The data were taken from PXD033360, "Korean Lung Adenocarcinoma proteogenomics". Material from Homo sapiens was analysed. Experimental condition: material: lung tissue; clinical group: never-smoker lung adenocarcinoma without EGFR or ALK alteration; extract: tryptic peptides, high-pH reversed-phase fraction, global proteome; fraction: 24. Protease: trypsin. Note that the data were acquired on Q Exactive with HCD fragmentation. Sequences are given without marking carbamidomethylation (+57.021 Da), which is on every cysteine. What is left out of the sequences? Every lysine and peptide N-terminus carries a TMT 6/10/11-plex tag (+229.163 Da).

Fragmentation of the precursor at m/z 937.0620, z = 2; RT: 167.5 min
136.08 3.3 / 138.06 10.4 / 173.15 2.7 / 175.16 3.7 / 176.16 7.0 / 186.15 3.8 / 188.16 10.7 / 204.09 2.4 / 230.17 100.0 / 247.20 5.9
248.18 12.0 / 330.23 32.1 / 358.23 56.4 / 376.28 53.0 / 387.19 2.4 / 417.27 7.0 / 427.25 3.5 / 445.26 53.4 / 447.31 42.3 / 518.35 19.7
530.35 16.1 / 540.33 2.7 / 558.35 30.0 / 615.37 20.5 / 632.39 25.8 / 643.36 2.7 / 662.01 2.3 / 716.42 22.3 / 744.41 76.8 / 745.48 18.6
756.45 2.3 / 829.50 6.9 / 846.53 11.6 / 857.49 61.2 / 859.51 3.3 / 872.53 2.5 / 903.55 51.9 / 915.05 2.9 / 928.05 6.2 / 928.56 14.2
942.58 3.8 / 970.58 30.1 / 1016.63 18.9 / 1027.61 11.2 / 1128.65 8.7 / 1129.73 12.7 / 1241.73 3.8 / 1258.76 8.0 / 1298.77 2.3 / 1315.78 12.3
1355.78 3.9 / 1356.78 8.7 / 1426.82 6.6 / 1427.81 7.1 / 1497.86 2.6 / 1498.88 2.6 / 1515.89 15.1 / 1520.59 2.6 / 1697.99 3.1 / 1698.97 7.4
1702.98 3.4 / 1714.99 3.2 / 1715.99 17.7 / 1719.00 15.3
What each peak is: 376.28 = y_1; 447.31 = y_2; 518.35 = y_3; 632.39 = y_4; 745.48 = y_5; 846.53 = y_6; 903.55 = y_7; 1016.63 = y_8; 1258.76 = y_10; 1315.78 = y_11; 1515.89 = y_13; 358.23 = b_1; 445.26 = b_2; 558.35 = b_3; 615.37 = b_4; 744.41 = b_5; 857.49 = b_6; 970.58 = b_7; 1027.61 = b_8; 1128.65 = b_9; 1241.73 = b_10; 1355.78 = b_11; 1426.82 = b_12; 1497.86 = b_13; 829.50 = y_6-NH3; 1498.88 = y_13-NH3; 427.25 = b_2-H2O; 540.33 = b_3-H2O; 330.23 = a_1; 417.27 = a_2; 530.35 = a_3; 716.42 = a_5; 942.58 = a_7; 928.05 = p-H2O(2+); 928.56 = p-NH3(2+); 387.19 = SLGE internal; 230.17 = cleaved tag; 1427.81 = b_12 isotope
Potential peptides:
1. QSLGELIGTLNAAK (prob. 99%)
Calculated monoisotopic mass: 1872.1086 Da; Error: +0.4 ppm; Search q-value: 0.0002; Protein match: Triosephosphate isomerase (TPI1, P60174); Position in protein: 20-33; Organism: Homo sapiens